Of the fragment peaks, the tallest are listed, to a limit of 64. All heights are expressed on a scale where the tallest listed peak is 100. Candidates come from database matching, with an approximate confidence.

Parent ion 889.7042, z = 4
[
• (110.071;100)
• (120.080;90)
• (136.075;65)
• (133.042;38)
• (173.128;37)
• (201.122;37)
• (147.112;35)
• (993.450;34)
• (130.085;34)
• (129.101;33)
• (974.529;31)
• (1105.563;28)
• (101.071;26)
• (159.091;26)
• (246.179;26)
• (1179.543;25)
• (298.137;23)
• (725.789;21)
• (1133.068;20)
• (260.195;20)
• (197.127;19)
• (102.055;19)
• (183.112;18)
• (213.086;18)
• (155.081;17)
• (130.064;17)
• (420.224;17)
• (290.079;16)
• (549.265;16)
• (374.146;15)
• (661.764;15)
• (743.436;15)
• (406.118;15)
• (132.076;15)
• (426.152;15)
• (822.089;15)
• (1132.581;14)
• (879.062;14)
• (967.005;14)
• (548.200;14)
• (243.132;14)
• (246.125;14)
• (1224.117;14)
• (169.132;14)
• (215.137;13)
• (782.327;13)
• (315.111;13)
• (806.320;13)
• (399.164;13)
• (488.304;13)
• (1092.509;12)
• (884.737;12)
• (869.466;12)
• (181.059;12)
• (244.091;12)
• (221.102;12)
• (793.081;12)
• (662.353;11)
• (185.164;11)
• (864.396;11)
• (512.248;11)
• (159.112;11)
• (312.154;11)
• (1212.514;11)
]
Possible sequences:
- TVVHTQHLKPDWLVNYFGQLSVEDSLEC[+57.0215]LK	90%
Theoretical neutral mass: 3554.7868 Da | Intensity explained: 62% | Bonds covered: 11 of 29 | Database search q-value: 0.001 | Protein match: Clathrin heavy chain (bma-chc-1, A0A0H5SLM6) | Protein positions: 641-670 | Protein's organism: Brugia malayi | Neutral mass: 3554.788 Da
Annotation: 101.071 -> imm(Q), 102.055 -> imm(E), 110.071 -> imm(H), 120.080 -> imm(F), 129.101 -> y1-H2O, 130.085 -> y1-NH3, 133.042 -> imm(C(cam)), 136.075 -> imm(Y), 147.112 -> y1, 159.091 -> imm(W), 173.128 -> a2, 183.112 -> b2-H2O, 201.122 -> b2, 213.086 -> PD internal, 215.137 -> LE-CO internal, 243.132 -> LE internal, 260.195 -> y2, 290.079 -> EC[+57.0215] internal, 399.164 -> PDW internal, 420.224 -> y3, 512.248 -> PDWL internal, 549.265 -> y4, 662.353 -> y5, 793.081 -> b20+++, 822.089 -> b21+++, 864.396 -> y7, 993.450 -> y8, 1092.509 -> y9, 1132.581 -> b19++, 1179.543 -> y10, 1224.117 -> b21-NH3++

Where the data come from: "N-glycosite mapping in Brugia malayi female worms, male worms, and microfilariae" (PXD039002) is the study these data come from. Sampled organism(s): Brugia malayi. Worm lysis in SDS/DTT, FASP trypsin digestion, optional Fbs1-GYR N-glycopeptide enrichment, PNGase F deglycosylation in 18O water; nanoLC C18 (Aurora 25 cm) 180 min gradient, Q Exactive, top-10 stepped-energy HCD, technical triplicates. Recorded for this sample: material: microfilariae; time: microfilariae; treatment: PNGase F deglycosylation in 18O water; extract: total tryptic peptides (no enrichment). The digest was prepared with trypsin. Which instrument and fragmentation? Q Exactive and HCD.